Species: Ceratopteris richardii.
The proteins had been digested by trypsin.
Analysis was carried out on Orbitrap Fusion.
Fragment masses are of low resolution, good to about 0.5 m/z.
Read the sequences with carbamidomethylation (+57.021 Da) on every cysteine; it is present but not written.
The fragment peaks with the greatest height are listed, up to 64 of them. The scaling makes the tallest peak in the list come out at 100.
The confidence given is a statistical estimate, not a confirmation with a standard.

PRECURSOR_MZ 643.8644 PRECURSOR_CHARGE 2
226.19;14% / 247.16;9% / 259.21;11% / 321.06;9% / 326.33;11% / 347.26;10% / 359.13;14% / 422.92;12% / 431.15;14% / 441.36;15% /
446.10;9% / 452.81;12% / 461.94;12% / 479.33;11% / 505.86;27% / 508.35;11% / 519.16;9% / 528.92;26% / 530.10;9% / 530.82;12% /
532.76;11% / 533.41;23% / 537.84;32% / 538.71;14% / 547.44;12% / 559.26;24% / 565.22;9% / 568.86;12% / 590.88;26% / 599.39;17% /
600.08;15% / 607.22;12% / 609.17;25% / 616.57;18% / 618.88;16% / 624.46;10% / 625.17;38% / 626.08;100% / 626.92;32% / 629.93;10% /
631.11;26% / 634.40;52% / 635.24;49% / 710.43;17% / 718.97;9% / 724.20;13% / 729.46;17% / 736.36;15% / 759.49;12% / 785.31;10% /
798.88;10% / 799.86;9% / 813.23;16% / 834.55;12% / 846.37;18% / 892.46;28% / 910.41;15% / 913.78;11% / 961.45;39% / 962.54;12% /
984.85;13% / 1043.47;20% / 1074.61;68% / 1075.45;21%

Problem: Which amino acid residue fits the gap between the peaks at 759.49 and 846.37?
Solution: The gap is 86.88, which matches serine (S), residue mass 87.03.

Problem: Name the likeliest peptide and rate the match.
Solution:
#1 LVIDSISLSDPK 99%

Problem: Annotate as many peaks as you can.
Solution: 226.19 is y2-H2O+, 326.33 is b3+, 359.13 is y3+, 441.36 is b4+, 446.10 is y4+, 537.84 is y10++, 559.26 is y5+, 634.40 is prec-H2O++, 710.43 is b7-H2O+, 759.49 is y7+, 846.37 is y8+, 910.41 is b9-H2O+, 961.45 is y9+, 962.54 is y9+ 13C, 1043.47 is b10+, 1074.61 is y10+, 1075.45 is y10+ 13C

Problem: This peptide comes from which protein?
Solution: Large ribosomal subunit protein bL21c (rpl21, A0A097A092), residues 103 to 114; number of other genes with the same peptide: 3.

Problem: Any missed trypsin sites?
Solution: Missed sites: 0.

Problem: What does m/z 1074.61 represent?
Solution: The peak at m/z 1074.61 belongs to y10+, i.e. the last 10 residues (IDSISLSDPK), charge 1+.